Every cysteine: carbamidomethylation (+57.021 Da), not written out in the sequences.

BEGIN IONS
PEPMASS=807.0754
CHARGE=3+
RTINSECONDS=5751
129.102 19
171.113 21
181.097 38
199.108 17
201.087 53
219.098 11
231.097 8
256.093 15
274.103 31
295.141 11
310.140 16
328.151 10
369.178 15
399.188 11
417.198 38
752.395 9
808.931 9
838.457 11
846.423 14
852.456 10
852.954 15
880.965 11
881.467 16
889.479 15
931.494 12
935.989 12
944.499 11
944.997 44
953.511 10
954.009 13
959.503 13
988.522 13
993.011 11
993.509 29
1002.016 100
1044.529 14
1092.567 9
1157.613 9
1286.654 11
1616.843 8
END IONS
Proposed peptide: DGTITTKELGTVMRSLGQNPTEA
Estimated probability: 0.90
Mods: none; Bond coverage: 9 of 22; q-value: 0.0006; Taxon: Trichoplusia ni; Precursor neutral mass: 2418.204 Da; Termini: one end was not made by the enzyme
Assigned peaks: internal LG (171.11); internal PT-18 (181.10); internal PT (199.11); y2-18 (201.09); y2 (219.10); internal TE (231.10); b3-18 (256.09); b3 (274.10); internal PTE-18 (310.14); internal PTE (328.15); b4-18 (369.18); y4-18 (399.19); y4 (417.20); b14^2 (752.40); b8 (846.42); b16^2 (852.46); b16^2 isotope (852.95); b17^2 (880.97); b17^2 isotope (881.47); b18-18^2 (935.99); b18^2 (945.00); b9 (959.50); b19-18^2 (993.01); b19-17^2 (993.51); b19^2 (1002.02)

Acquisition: organism=Trichoplusia ni. The sample: strain: High Five cells; material: purified recombinant human UBR4/KCMF1/CALM1 complex with copurified insect proteins; extract: HisTrap affinity and size-exclusion purification. Protease used: Asp-N. Precursors were fragmented using HCD; instrument: Orbitrap Exploris 480.